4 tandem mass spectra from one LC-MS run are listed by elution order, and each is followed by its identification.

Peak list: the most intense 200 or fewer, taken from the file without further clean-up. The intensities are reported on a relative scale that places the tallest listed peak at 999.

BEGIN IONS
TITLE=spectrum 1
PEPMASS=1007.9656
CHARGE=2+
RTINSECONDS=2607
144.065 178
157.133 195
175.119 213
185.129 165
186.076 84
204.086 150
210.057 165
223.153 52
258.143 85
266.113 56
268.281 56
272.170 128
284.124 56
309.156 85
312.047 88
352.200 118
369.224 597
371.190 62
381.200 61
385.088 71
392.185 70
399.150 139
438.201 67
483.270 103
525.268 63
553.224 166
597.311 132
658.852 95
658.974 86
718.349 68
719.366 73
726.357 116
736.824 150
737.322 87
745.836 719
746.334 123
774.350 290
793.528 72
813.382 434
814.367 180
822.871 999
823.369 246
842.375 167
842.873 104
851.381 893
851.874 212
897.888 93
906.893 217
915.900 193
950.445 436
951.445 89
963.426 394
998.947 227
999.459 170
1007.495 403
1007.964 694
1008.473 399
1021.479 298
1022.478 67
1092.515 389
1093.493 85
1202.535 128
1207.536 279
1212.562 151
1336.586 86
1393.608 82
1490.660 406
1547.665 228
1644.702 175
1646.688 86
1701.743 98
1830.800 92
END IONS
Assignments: 157.133 a2, 175.119 y1, 185.129 b2, 266.113 EGP-18 internal, 272.170 y2, 284.124 EGP internal, 309.156 NPP internal, 352.200 y3-17, 369.224 y3, 371.190 b4, 399.150 PGED internal, 438.201 PGPGE internal, 483.270 y4, 525.268 b6, 553.224 PGPGED internal, 597.311 y5, 726.357 y6, 736.824 y14-18^2, 737.322 y14-18^2 M+1, 745.836 y14^2, 746.334 y14^2 M+1, 774.350 y15^2, 813.382 y7, 814.367 y16-17^2, 822.871 y16^2, 823.369 y16^2 M+1, 842.375 y17-18^2, 842.873 y17-18^2 M+1, 851.381 y17^2, 906.893 y18-18^2, 915.900 y18^2, 950.445 y8, 951.445 y8 M+1, 963.426 y19-18^2, 998.947 precursor-18^2, 1007.964 precursor^2, 1008.473 precursor^2 M+1, 1021.479 y9, 1022.478 y9 M+1, 1092.515 y10, 1202.535 b13, 1207.536 y11, 1336.586 y12, 1393.608 y13, 1490.660 y14, 1547.665 y15, 1646.688 b17, 1701.743 y17, 1830.800 y18
Likeliest peptide: ALEGPGPGEDAAHSENNPPR (0.99)
Elemental formula: C83H127N27O32
Intensity explained: 81%
Source protein: V-type proton ATPase subunit D (vha-14, P34462)

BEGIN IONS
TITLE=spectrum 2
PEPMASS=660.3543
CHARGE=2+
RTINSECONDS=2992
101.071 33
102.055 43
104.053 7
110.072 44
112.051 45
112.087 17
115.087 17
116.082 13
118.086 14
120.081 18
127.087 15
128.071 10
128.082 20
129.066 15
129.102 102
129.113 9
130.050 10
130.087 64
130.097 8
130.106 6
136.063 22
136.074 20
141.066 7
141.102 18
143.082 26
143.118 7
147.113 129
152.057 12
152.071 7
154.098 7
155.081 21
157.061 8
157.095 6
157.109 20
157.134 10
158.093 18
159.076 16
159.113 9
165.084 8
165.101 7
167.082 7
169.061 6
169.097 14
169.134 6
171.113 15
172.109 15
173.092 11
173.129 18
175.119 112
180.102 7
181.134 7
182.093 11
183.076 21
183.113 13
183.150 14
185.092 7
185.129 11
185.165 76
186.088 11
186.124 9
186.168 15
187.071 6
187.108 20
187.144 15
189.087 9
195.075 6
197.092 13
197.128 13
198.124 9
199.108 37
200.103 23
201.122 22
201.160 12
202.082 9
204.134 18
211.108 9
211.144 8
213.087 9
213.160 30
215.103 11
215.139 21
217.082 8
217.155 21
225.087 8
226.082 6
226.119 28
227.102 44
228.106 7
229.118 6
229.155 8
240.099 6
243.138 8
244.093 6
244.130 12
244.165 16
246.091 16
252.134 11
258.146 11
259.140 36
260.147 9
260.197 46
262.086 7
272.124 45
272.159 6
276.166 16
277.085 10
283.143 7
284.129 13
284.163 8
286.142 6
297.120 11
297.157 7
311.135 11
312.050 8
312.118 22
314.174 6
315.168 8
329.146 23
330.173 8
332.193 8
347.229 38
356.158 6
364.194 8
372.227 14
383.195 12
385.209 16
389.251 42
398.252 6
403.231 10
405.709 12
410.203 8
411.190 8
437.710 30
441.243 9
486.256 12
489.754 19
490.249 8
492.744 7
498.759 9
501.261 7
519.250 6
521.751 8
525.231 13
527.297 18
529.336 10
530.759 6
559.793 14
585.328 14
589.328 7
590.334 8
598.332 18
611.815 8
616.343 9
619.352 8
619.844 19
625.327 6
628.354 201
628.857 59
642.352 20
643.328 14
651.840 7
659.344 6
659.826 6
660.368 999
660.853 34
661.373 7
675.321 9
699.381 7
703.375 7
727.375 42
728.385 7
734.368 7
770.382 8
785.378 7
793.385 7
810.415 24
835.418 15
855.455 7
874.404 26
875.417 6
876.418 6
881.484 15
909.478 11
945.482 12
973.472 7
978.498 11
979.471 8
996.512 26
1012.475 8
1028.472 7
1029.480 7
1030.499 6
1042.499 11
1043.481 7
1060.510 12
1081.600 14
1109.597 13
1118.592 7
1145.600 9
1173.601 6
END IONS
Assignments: 101.071 imm. Q, 102.055 imm. E, 104.053 imm. M, 112.087 imm. R-17, 129.102 y1-18, 129.113 a1, 130.087 y1-17, 147.113 y1, 260.197 y2, 347.229 y3, 364.194 b6^2, 398.252 b3, 437.710 b7^2, 521.751 b9-18^2, 527.297 b4, 529.336 y5-64, 530.759 b9^2, 598.332 b5, 628.354 precursor-64^2, 628.857 precursor-64^2 M+1, 651.840 precursor-17^2, 699.381 a6, 727.375 b6, 728.385 b6 M+1, 810.415 b7-64, 874.404 b7, 909.478 b8-64, 945.482 a8, 973.472 b8, 996.512 b9-64, 1042.499 b9-18, 1043.481 b9-17, 1060.510 b9, 1109.597 b10-64, 1145.600 y10-18, 1173.601 b10
Likeliest peptide: RQLEAEM[Oxidation]VSLK (0.99)
Elemental formula: C55H98N16O19S
Intensity explained: 25%
Source protein: DUF148 domain-containing protein (CELE_Y47G6A.15, Q65XX4)

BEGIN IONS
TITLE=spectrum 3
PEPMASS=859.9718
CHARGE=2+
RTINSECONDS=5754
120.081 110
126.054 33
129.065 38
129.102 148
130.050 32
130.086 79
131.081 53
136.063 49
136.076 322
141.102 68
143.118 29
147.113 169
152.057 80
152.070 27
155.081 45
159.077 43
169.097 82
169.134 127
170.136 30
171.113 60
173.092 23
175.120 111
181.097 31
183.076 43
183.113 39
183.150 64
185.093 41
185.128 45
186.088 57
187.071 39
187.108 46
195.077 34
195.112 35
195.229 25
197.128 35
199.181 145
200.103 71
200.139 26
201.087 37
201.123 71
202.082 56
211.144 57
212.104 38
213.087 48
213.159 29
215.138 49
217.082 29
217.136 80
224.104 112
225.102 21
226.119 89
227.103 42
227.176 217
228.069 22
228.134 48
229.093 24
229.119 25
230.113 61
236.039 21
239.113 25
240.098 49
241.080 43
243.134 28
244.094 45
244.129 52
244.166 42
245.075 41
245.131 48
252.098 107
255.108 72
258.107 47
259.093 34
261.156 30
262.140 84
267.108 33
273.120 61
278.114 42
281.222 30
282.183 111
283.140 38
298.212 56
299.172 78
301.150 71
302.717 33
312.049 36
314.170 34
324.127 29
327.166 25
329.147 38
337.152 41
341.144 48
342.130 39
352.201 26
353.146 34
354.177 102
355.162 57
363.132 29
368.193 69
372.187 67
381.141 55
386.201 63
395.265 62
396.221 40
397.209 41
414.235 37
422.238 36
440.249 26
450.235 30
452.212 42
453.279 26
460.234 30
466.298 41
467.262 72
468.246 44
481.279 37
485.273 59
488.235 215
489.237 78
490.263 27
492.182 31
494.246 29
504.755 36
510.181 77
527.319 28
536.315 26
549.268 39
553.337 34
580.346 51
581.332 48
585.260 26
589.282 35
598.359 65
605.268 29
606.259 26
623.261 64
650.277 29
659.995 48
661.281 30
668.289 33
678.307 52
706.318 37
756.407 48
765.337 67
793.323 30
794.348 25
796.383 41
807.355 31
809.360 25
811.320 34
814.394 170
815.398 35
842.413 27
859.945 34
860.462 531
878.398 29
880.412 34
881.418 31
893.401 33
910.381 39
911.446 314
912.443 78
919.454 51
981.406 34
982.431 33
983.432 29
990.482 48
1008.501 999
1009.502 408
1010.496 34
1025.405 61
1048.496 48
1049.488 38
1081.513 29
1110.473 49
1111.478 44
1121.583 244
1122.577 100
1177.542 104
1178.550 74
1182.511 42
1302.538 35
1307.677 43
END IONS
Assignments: 129.102 y1-18, 130.086 y1-17, 147.113 y1, 199.181 a2, 227.176 b2, 244.166 y2, 255.108 ANS-18 internal, 273.120 ANS internal, 283.140 NSV-18 internal, 298.212 b3, 299.172 LAN internal, 301.150 NSV internal, 314.170 y3-17, 337.152 PQE-18 internal, 355.162 PQE internal, 372.187 ANSV internal, 386.201 LANS internal, 414.235 NSVL internal, 452.212 PPQE internal, 481.279 b5-18, 504.755 y9^2, 549.268 PPPQE internal, 580.346 b6-18, 581.332 b6-17, 589.282 y5, 598.359 b6, 668.289 PPQEES internal, 678.307 PPPQEE internal, 796.383 y7-18, 814.394 y7, 815.398 y7 M+1, 911.446 y8, 912.443 y8 M+1, 990.482 y9-18, 1008.501 y9, 1009.502 y9 M+1, 1121.583 y10, 1122.577 y10 M+1, 1307.677 y12
Likeliest peptide: ILANSVLPPPQEESPK (0.99)
Elemental formula: C77H127N19O25
Intensity explained: 37%
Source protein: Suppressor of PAr-Two defect (spat-2, A0A8S4Q9K5)

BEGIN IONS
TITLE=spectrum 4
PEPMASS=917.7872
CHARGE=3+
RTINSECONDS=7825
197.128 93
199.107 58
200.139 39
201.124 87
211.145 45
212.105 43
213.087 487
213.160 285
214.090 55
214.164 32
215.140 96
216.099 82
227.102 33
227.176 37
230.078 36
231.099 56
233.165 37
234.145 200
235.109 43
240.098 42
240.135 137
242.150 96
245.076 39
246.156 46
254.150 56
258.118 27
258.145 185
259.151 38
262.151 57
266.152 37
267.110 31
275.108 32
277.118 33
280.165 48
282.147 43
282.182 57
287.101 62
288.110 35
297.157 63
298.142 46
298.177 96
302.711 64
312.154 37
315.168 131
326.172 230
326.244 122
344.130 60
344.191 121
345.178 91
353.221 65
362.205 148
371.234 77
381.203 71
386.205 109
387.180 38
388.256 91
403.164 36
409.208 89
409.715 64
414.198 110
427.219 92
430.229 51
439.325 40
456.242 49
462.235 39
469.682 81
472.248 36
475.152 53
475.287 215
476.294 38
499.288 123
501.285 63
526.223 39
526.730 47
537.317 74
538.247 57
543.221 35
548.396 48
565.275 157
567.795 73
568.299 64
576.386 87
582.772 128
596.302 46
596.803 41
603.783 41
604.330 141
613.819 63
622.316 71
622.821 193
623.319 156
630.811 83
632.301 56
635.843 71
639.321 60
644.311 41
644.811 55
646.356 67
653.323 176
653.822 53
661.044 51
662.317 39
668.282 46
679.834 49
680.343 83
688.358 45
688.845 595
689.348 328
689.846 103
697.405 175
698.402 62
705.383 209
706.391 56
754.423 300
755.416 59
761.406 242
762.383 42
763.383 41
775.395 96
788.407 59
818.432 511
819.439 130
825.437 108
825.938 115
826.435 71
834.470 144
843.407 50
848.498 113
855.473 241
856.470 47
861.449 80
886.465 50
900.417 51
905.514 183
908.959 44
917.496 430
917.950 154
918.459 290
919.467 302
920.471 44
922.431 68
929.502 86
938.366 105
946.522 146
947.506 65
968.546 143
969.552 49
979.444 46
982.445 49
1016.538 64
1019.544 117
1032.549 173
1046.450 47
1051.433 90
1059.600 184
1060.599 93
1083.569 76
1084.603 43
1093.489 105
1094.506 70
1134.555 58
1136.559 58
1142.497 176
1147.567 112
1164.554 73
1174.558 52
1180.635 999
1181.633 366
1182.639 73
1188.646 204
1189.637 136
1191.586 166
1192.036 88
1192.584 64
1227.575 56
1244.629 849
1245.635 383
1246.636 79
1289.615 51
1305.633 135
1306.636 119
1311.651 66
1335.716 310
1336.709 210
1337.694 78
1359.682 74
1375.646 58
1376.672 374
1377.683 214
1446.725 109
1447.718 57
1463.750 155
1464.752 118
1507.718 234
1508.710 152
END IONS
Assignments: 213.160 b2, 214.164 b2 M+1, 254.150 GPV internal, 262.151 y2, 287.101 NDG internal, 326.172 PDL internal, 326.244 b3, 344.130 MPD internal, 344.191 y3-17, 353.221 b6^2, 381.203 y7^2, 409.715 y8^2, 427.219 PDLT internal, 439.325 b4, 548.396 a5, 565.275 y5, 567.795 b10^2, 568.299 b10^2 M+1, 576.386 b5, 596.302 b11^2, 596.803 b11^2 M+1, 613.819 y12-18^2, 622.821 y12^2, 623.319 y12^2 M+1, 644.311 b12-18^2, 644.811 b12-17^2, 653.323 b12^2, 653.822 b12^2 M+1, 679.834 b13-18^2, 680.343 b13-17^2, 688.845 b13^2, 689.348 b13^2 M+1, 689.846 b13^2 M+2, 754.423 y8-64, 761.406 y7, 818.432 y8, 819.439 y8 M+1, 834.470 b7, 855.473 y9-64, 856.470 y9-64 M+1, 905.514 b8, 919.467 y9, 920.471 y9 M+1, 968.546 y10-64, 969.552 y10-64 M+1, 1019.544 b9, 1032.549 y10, 1147.567 y11, 1174.558 b11-17, 1180.635 y12-64, 1181.633 y12-64 M+1, 1182.639 y12-64 M+2, 1191.586 b11, 1192.584 b11 M+1, 1244.629 y12, 1245.635 y12 M+1, 1246.636 y12 M+2, 1305.633 b12, 1306.636 b12 M+1, 1375.646 y13, 1376.672 b13, 1377.683 b13 M+1, 1446.725 y14, 1447.718 y14 M+1, 1507.718 b14, 1508.710 b14 M+1
Likeliest peptide: LVILHEEANDGNAMPDLTGPVGM[Oxidation]VSR (0.99)
Elemental formula: C116H191N33O40S2
Intensity explained: 50%
Source protein: Vinculin (deb-1, P19826)

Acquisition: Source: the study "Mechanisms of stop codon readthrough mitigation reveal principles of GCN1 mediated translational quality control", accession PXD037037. Organisms in this study: Caenorhabditis elegans and Homo sapiens. Cleaved with trypsin. Measured on Q Exactive HF (HCD).